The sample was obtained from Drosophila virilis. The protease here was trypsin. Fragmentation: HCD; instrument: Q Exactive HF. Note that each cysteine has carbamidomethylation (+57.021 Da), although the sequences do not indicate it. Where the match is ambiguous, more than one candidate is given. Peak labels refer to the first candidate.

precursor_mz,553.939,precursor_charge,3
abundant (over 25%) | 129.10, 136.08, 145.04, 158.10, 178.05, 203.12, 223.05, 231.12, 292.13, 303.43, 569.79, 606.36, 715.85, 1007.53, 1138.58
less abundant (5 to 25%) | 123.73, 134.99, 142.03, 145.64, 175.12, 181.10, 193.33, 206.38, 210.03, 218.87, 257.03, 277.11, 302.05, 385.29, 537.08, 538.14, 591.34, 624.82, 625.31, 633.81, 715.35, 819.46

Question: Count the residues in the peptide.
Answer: The peptide has 13 residues.

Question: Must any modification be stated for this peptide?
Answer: Modifications to report: none.

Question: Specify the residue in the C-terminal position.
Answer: Arginine, R.

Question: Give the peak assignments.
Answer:
y1: 175.12
y4: 591.34
y6: 819.46
y8: 1007.53
y9: 1138.58
y9^2+: 569.79
y10^2+: 633.81
y11^2+: 715.35
b2: 231.12
y10-18^2+: 624.82
y10-17^2+: 625.31
a2: 203.12
int YQ: 292.13
immonium Y: 136.08
y11^2+ 13C: 715.85

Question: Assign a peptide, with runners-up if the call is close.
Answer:
1. MVYQMSTEVCKKR (0.99)

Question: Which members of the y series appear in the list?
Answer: y1, y4, y6, y8, y9, y10 and y11.

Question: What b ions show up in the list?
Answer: b2.